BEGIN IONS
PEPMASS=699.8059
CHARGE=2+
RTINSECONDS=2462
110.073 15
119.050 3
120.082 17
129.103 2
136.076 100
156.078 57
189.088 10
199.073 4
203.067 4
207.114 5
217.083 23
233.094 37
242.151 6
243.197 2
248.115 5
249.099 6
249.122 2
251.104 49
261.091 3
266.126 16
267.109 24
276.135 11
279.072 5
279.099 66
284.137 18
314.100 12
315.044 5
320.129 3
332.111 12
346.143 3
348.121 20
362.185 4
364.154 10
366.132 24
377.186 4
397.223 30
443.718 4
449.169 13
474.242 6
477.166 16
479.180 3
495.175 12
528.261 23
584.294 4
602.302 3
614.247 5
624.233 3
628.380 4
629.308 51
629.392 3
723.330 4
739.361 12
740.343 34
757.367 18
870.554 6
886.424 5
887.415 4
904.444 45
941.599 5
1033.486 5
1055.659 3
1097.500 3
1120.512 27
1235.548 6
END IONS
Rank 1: YDSEFQTMLQH, high, 99%
Modifications: none | Precursor error: +3.6 ppm | Protein: Bcl-2 homologous antagonist/killer (BAK1, Q16611) | Residues: 89-99 | Organism: Homo sapiens | Measured neutral mass: 1397.597 Da | Order not shown by the fragments: none
Assignments: Imm-Y (136.076), b2 (279.099), y1 (156.078), y5 (629.308), a2 (251.104), y7 (904.444), y6-NH3 (740.343), y3 (397.223), y9 (1120.512), y2-NH3 (267.109), b3 (366.132), int SE (217.083), y4 (528.261), b3-H2O (348.121), y6 (757.367), y2 (284.137), Imm-F (120.082), y2-H2O (266.126), b4-H2O (477.166), Imm-H (110.073), int DSE (332.111), b4 (495.175), y6-H2O (739.361), int DSE-H2O (314.100), int FQ (276.135), int SE-CO (189.088), int SEF (364.154), y10 (1235.548), int QTML (474.242), int LQ (242.151), y7-H2O (886.424), y8 (1033.486), int SE-H2O (199.073), y7-NH3 (887.415), int DS (203.067), y7-H2O^2 (443.718), int FQT (377.186), b5-H2O (624.233), int DSEF (479.180), int SEF-H2O (346.143), b2-H2O (261.091)

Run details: Derived from Homo sapiens. These are HCD spectra.